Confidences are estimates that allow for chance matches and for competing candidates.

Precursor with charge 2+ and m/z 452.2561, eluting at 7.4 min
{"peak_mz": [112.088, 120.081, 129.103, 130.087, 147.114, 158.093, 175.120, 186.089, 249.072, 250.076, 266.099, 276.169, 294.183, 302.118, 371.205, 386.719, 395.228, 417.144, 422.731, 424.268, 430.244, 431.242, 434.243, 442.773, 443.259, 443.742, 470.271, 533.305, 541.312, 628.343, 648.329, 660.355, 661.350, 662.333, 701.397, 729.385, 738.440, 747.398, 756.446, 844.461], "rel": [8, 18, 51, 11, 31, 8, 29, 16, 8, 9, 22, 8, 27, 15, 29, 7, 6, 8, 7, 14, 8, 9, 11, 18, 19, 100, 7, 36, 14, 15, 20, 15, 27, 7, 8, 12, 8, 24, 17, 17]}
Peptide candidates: {"RVDVASTR": "confident"}
Mods: none
Chemical formula: C36H66N14O13
Calculated monoisotopic mass: 902.4934 Da
Backbone bonds with an ion: 7 of 7
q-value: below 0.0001
Source protein: Methyltransferase small (DVU_2209, Q729Y8)
Position in protein: 140-147
Organism: Nitratidesulfovibrio vulgaris
Order not shown by the fragments: none
Fragment annotation: 443.742 = precursor-17^2, 533.305 = y5, 371.205 = b3, 175.120 = y1, 747.398 = y7, 648.329 = y6, 628.343 = b6, 541.312 = b5, 729.385 = b7, 434.243 = y4, 276.169 = y2, 158.093 = y1-17, 112.088 = Imm-R-17, 701.397 = a7, 470.271 = b4

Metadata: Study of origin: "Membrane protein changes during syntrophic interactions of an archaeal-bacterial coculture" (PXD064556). The study covers Nitratidesulfovibrio vulgaris str. Hildenborough and Methanococcus maripaludis S2. Sample details: material: whole cells; medium: CCMA medium, anaerobic, 37 °C; time: stationary phase. The sample was digested using trypsin. Instrument and fragmentation method: Orbitrap Exploris 480, HCD.